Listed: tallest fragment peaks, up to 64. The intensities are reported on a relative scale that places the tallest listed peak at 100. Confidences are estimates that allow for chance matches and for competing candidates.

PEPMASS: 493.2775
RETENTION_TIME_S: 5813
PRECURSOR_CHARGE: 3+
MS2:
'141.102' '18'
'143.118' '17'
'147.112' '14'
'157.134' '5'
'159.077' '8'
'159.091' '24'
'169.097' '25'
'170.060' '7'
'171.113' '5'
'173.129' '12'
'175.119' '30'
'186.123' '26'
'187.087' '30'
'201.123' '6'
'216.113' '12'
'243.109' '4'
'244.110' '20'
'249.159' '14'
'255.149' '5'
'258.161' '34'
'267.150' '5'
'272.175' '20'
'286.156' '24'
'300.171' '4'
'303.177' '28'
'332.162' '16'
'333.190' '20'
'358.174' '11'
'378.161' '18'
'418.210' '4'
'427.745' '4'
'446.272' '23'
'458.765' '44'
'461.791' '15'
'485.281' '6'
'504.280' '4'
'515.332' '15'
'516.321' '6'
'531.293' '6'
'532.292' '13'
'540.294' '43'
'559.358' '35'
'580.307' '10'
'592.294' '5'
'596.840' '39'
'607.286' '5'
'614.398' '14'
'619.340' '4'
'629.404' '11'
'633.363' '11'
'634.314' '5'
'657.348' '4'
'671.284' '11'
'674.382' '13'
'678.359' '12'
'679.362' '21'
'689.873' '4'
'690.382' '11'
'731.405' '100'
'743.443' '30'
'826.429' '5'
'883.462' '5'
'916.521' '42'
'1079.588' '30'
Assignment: VWIYK[+57.0215]GDILSAR
Conf.: very likely, 90%
PTMs: carbamidomethylation on K5 | Cleavages seen: 10 of 11 | From protein: Small ribosomal subunit protein uS3 (rpsC, Q6MJ20) | Residues: 200-211 | Protein's organism: Bdellovibrio bacteriovorus | Residues whose order the peaks leave open: S10-A11
Identified fragments: {"175.119": "y1", "333.190": "y3", "446.272": "y4", "559.358": "y5", "674.382": "y6", "731.405": "y7", "916.521": "y8", "458.765": "y8^2", "1079.588": "y9", "540.294": "y9^2", "596.840": "y10^2", "689.873": "y11^2", "286.156": "b2", "531.293": "y9-H2O^2", "258.161": "a2", "159.077": "int(SA)", "173.129": "int(LS-CO)", "201.123": "int(LS)", "272.175": "int(WI-CO)", "300.171": "int(WI)", "358.174": "int(K[+57.0215]GD)", "159.091": "imm(W)"}

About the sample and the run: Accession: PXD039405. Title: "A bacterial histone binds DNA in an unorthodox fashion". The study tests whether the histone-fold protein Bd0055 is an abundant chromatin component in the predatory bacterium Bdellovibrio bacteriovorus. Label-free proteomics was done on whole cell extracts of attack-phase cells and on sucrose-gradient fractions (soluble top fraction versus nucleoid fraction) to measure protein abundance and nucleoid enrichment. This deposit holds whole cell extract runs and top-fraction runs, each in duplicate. The digesting enzyme was trypsin. The technique used to fragment the peptides was HCD.